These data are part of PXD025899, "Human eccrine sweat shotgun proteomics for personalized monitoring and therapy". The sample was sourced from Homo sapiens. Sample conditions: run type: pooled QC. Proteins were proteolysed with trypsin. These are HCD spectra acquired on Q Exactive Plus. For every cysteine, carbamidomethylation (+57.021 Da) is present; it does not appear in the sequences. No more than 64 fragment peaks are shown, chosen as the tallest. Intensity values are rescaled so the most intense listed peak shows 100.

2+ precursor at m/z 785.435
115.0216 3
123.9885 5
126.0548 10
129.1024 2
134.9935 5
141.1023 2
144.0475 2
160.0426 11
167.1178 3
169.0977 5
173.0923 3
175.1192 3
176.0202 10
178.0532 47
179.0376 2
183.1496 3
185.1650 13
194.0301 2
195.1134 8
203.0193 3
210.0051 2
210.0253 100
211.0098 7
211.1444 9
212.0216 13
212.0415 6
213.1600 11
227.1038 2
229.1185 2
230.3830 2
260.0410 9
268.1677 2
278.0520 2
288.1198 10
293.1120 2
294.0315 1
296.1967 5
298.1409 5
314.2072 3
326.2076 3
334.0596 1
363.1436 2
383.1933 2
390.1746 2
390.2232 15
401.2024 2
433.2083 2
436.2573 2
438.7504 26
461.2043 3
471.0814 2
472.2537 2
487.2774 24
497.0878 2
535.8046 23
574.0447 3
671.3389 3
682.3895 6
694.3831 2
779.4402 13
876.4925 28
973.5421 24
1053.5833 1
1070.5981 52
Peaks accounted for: 141.1023: int(PA-CO), 167.1178: int(PP-CO), 169.0977: int(PA), 173.0923: int(TA), 175.1192: y1, 183.1496: int(PL-CO), 185.1650: a2, 195.1134: int(PP), 211.1444: int(PL), 213.1600: b2, 288.1198: int(TAD), 296.1967: b3-H2O, 298.1409: int(PAE), 314.2072: b3, 390.2232: y7++, 401.2024: int(LTAD), 438.7504: y8++, 472.2537: y4, 487.2774: y9++, 535.8046: y10++, 682.3895: y6, 694.3831: b7, 779.4402: y7, 876.4925: y8, 973.5421: y9, 1053.5833: y10-NH3, 1070.5981: y10
Possible sequences: {"VLTADPPPPPLPAER": 0.99}
PTMs: none | Molecular formula: C72H116N18O21 | Monoisotopic mass: 1568.8562 Da | Bonds covered: 9 of 14 | Neutral mass: 1568.855 Da | Specificity: one end was not made by the enzyme | Order not shown by the fragments: V1-L2, A4-D5, P10-L11, P12-E14